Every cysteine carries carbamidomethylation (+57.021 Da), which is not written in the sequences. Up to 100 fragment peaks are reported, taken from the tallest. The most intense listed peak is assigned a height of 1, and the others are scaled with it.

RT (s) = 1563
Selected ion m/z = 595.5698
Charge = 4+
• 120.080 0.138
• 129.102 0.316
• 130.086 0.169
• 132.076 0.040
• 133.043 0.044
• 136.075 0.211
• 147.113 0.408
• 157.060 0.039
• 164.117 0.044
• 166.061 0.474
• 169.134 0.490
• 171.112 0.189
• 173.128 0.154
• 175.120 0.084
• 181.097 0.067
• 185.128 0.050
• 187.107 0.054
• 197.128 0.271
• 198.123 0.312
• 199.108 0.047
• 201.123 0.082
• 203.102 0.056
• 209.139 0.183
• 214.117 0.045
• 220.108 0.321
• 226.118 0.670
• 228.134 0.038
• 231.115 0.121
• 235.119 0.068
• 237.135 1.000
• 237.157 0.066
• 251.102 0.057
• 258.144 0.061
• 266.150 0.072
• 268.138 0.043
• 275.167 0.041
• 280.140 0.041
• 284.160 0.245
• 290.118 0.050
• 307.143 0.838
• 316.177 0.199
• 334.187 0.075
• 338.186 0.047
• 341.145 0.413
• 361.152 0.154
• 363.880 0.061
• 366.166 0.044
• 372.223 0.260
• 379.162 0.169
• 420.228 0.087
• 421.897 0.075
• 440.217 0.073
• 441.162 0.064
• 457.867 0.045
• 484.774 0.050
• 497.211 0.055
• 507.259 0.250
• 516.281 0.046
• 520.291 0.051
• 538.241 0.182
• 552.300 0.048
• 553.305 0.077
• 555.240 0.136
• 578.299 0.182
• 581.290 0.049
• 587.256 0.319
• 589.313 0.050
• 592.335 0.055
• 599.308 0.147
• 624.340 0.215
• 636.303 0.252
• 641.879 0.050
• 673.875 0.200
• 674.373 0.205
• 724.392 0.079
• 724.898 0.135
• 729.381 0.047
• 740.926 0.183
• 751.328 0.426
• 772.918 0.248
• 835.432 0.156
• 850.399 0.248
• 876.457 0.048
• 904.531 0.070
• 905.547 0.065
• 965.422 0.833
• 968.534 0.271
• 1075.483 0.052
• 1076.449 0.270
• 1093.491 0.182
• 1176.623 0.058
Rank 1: VHPVSLSDPTVAAHPRPM[Oxidation]VPQK (confidence 0.99)
Molecular formula: C105H171N31O30S | Mass error: -1.2 ppm | Backbone bonds with an ion: 13 of 21 | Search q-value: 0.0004 | Neutral mass: 2378.250 Da | Residues the ladder does not order: V1-H2, V4-S5, L6-D8, P15-V19
Peak annotations:
237.135	b2
147.113	y1
129.102	y1-H2O
968.534	y8
372.223	y3
772.918	y14²⁺
284.160	internal PVS
624.340	y11²⁺
674.373	y12²⁺ 13C
673.875	y12²⁺
316.177	b3-H2O
209.139	a2
740.926	y14-CH4SO²⁺
130.086	y1-NH3
835.432	b8
599.308	internal PVSLSD
724.898	y13²⁺ 13C
724.392	y13²⁺
553.305	y9²⁺
334.187	b3
266.150	internal PVS-H2O
904.531	y8-CH4SO
258.144	y2-NH3
1176.623	y10
592.335	y11-CH4SO²⁺
520.291	b5
484.774	y8²⁺
275.167	y2
280.140	internal AAH

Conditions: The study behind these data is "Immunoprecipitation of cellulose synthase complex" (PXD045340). The analysed material came from Arabidopsis thaliana. The sample: material: seedlings; genotype: expressing LTi6b-GFP; treatment: control bait LTi6b-GFP; time: 10 days old; extract: GFP-Trap immunoprecipitation, on-bead trypsin digest. Digestion of the proteins employed trypsin. MS2 spectra: HCD, acquired on Q Exactive.